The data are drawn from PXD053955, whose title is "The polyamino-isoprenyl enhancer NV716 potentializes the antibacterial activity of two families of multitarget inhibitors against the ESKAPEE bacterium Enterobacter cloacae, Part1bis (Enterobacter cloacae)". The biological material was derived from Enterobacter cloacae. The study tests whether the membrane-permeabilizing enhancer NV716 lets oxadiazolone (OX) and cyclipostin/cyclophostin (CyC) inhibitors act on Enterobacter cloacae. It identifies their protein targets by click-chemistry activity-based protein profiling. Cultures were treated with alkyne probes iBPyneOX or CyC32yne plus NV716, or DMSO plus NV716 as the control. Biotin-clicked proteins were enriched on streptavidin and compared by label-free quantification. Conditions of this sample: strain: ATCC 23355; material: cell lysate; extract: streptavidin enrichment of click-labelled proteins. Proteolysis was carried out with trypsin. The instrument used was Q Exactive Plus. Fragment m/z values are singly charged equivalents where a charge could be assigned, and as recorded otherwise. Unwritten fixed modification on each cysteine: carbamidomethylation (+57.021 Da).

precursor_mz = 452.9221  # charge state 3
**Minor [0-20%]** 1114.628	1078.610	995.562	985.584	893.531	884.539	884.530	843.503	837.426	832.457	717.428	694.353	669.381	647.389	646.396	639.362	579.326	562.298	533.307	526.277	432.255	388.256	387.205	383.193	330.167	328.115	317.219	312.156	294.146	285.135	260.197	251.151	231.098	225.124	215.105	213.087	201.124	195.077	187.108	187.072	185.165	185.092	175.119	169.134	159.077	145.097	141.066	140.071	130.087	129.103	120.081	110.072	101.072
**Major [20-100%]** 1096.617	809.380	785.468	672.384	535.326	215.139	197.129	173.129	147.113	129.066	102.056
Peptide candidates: {"EIETVIHFAGLK": "99%"}
Modifications: none
Calculated monoisotopic mass: 1355.7449 Da
Share of listed intensity explained: 60%
Organism: Enterobacter cloacae
Fragment assignments: 147.113 y1 | 260.197 y2 | 317.219 y3 | 388.256 y4 | 535.326 y5 | 672.384 y6 | 785.468 y7 | 884.539 y8 | 985.584 y9 | 1114.628 y10 | 129.103 y1-H2O | 130.087 y1-NH3 | 1096.617 y10-H2O | 225.124 b2-H2O | 102.056 a1 | 215.139 a2 | 101.072 AG-CO internal | 129.066 AG internal | 173.129 TV-CO internal | 201.124 TV internal | 213.087 ET-H2O internal | 231.098 ET internal | 251.151 IH internal | 285.135 HF internal | 312.156 ETV-H2O internal | 330.167 ETV internal | 110.072 Imm-H | 120.081 Imm-F